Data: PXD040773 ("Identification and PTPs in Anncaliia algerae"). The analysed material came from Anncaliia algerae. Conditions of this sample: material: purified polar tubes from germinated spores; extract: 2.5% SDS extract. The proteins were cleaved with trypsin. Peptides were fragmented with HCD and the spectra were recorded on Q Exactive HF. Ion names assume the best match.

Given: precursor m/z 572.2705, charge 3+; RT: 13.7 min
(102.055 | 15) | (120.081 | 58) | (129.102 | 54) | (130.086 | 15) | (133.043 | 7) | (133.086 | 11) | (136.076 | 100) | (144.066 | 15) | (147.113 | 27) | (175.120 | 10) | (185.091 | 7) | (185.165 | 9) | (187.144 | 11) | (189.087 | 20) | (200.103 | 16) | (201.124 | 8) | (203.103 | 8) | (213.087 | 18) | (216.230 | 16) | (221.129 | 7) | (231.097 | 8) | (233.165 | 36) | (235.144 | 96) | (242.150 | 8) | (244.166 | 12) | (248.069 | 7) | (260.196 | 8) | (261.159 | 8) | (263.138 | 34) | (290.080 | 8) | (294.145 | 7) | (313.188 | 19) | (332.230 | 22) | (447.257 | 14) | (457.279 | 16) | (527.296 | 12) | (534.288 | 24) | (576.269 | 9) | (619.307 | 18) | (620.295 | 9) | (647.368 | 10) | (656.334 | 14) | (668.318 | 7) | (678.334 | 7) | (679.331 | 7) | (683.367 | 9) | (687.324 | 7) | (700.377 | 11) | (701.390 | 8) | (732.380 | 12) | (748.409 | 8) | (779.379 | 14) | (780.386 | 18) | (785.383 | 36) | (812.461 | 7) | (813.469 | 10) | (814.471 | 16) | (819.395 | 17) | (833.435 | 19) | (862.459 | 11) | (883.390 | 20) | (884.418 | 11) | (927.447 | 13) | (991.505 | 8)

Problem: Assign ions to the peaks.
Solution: 102.055 is Imm-E, 129.102 is y1-H2O, 130.086 is y1-NH3, 133.043 is Imm-C(cam), 136.076 is Imm-Y, 147.113 is y1, 235.144 is a2, 263.138 is b2, 332.230 is y3, 447.257 is y4, 534.288 is y5, 576.269 is y10²⁺, 647.368 is y6, 748.409 is y7, 862.459 is y8, 991.505 is y9

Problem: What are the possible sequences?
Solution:
#1 VYVDSC(cam)ENTLSN(deam)GKK [99%]

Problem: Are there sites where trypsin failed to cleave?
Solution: Number missed: 1, directly after K14.